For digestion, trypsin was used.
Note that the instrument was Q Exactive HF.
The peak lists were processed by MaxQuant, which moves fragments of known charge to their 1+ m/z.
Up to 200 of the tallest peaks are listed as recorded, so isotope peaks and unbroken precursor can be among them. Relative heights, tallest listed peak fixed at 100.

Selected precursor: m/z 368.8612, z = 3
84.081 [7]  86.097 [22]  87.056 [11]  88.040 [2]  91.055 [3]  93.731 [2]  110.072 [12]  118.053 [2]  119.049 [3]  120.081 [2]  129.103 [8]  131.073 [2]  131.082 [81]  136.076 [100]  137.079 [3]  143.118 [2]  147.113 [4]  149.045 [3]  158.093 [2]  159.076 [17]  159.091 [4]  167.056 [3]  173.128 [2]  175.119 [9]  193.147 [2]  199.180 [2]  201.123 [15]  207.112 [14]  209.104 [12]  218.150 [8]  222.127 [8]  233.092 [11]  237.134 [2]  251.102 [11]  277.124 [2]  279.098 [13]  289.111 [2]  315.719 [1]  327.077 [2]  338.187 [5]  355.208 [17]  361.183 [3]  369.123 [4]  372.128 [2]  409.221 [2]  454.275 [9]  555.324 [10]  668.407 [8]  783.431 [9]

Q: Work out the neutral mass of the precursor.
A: Applying (m/z − 1.00728) × 3 yields 1103.562 Da.

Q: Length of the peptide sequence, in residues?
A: The peptide has 10 residues.

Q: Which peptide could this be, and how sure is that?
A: SAYDLTVHAK - high

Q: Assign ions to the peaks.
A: immonium K-NH3 (84.081), immonium L/I (86.097), immonium D (88.040), immonium H (110.072), y1-H2O+ (129.103), a2+ (131.082), immonium Y (136.076), immonium Y isotope (137.079), y1+ (147.113), b2+ (159.076), y2-NH3+ (201.123), HA internal (209.104), y2+ (218.150), VH internal (237.134), YD-CO internal (251.102), YD internal (279.098), y3+ (355.208), TVHA internal (409.221), y4+ (454.275), y5+ (555.324), y6+ (668.407), y7+ (783.431)

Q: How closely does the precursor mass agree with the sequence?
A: The mass error is +0.6 ppm, as the calculated m/z is 368.8610.

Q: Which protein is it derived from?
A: glycine--tRNA ligase (BJF96_g1713, A0A2J8ESR8), residues 388 to 397 (other genes whose proteins hold it: 1).

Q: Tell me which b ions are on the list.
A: b2.